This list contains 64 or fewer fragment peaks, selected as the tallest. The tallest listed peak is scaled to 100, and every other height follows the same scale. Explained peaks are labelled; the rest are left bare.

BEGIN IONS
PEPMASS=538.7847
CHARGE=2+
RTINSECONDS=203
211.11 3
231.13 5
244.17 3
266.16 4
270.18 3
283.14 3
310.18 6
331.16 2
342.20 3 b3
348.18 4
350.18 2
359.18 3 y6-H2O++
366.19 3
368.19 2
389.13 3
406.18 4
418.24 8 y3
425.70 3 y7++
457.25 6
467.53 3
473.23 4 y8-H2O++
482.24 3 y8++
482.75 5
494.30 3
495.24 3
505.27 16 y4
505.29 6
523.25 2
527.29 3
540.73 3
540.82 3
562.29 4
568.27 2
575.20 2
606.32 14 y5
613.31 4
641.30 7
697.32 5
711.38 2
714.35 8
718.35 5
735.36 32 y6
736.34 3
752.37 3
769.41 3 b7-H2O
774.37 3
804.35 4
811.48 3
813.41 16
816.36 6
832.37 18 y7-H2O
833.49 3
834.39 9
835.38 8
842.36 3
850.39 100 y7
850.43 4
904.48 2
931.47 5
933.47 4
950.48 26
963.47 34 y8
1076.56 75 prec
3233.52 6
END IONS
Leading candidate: IIDETSKDR, probability 99%
Chemical formula: C44H77N13O18
Measured neutral mass: 1075.555 Da
Order not fixed by the main ion series: K7-R9

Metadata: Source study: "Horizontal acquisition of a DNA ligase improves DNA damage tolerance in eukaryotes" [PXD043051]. Derived from Adineta vaga. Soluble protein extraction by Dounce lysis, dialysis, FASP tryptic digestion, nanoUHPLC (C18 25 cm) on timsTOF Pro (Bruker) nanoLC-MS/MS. Sample details: material: whole animal soluble protein extract. The enzyme used for digestion was trypsin. For these measurements the instrument was timsTOF Pro.